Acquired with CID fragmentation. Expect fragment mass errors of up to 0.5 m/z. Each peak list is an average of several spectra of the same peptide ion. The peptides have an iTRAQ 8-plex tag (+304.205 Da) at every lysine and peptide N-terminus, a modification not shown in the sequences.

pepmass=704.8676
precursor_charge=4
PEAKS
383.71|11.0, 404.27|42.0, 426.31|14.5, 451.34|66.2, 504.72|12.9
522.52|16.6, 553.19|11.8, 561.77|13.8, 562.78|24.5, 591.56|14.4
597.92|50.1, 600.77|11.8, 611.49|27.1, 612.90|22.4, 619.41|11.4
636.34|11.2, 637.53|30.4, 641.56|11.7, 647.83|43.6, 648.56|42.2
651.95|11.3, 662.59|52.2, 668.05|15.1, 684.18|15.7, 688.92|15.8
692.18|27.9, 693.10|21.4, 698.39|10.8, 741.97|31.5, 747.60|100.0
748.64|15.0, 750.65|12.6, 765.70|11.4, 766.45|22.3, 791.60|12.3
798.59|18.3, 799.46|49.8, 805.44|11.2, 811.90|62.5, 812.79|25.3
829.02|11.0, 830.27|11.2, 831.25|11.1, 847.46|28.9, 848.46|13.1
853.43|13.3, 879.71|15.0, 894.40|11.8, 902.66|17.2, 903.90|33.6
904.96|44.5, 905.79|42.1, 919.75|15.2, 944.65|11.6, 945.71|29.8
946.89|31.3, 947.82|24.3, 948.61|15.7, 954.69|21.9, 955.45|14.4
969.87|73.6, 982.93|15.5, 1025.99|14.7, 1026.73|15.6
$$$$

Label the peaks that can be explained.
451.34 (y1), 522.52 (y2), 637.53 (y3), 750.65 (y4), 747.60 (y11^2), 811.90 (y12^2), 847.46 (y13^2), 904.96 (y14^2), 969.87 (y15^2), 1025.99 (y16^2), 404.27 (b1), 619.41 (b3), 766.45 (b4)

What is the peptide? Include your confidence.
{"VSQM[+15.9949]IEDAEPFEGEALLDAK": "high, 99%"}